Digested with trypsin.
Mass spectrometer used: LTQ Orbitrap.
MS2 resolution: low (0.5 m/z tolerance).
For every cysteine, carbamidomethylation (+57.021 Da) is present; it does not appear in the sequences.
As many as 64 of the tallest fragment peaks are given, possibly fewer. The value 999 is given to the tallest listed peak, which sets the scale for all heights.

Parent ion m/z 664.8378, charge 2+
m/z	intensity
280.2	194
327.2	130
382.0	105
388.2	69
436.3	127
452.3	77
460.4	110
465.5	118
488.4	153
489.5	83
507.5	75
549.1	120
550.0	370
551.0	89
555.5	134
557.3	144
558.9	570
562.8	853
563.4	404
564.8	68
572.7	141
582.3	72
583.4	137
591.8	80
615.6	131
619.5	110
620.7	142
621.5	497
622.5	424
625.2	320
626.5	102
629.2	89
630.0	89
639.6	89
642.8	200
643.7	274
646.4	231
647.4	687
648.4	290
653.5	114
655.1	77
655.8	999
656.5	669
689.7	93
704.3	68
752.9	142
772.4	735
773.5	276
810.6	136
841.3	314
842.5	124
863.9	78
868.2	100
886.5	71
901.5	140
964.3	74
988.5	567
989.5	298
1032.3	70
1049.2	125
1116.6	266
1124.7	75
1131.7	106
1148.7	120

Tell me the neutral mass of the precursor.
The m/z less the proton mass (1.00728), all multiplied by 2, is 1327.661 Da.

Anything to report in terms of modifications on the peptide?
Yes, specifically a heavy SILAC label on R11.

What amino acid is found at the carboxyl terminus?
Arginine, written R.

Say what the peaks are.
y2 at 280.2, y5 at 625.2, y6 at 772.4, y7 at 901.5, y8 at 988.5, y9 at 1116.6, y9++ at 558.9, y10++ at 615.6, b5 at 557.3, b6 at 704.3, parent-H2O++ at 655.8, y6 13C at 773.5, y8 13C at 989.5

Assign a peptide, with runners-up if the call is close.
VLQSEFCNAVR[Label:13C(6)]
Estimated probability: 99%

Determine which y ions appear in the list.
y2, y5, y6, y7, y8, y9 and y10.